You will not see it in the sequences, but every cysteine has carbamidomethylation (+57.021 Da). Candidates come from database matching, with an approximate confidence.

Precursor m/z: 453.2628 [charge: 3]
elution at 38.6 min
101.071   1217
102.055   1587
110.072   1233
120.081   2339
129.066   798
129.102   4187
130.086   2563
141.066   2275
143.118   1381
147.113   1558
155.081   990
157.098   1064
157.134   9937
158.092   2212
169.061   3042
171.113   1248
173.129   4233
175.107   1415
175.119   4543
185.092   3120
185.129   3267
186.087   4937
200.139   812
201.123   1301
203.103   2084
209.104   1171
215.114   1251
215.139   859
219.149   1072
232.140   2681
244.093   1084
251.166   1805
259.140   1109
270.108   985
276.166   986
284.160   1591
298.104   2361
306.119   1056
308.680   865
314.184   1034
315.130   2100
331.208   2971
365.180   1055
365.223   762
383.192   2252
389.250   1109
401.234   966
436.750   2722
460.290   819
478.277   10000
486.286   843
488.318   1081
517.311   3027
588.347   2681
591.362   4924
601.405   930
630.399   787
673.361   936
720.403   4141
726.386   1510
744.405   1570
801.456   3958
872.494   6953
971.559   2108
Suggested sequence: ALTTVAGNVRLDK
Match probability: 99%
Could also be: nothing close
Formula: C58H104N18O19
Explained intensity: 28%
Cleavages seen: 6 of 12
Neutral mass: 1356.767 Da
Peaks accounted for:
129.102 y1-H2O+
130.086 y1-NH3+
147.113 y1+
157.134 a2+
185.129 b2+
401.234 y7++
436.750 y8++
486.286 b5+
630.399 y5+
801.456 y7+
872.494 y8+
971.559 y9+

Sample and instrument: Cleavage enzyme: trypsin. The mass spectrometer used was Q Exactive, with HCD as the fragmentation method.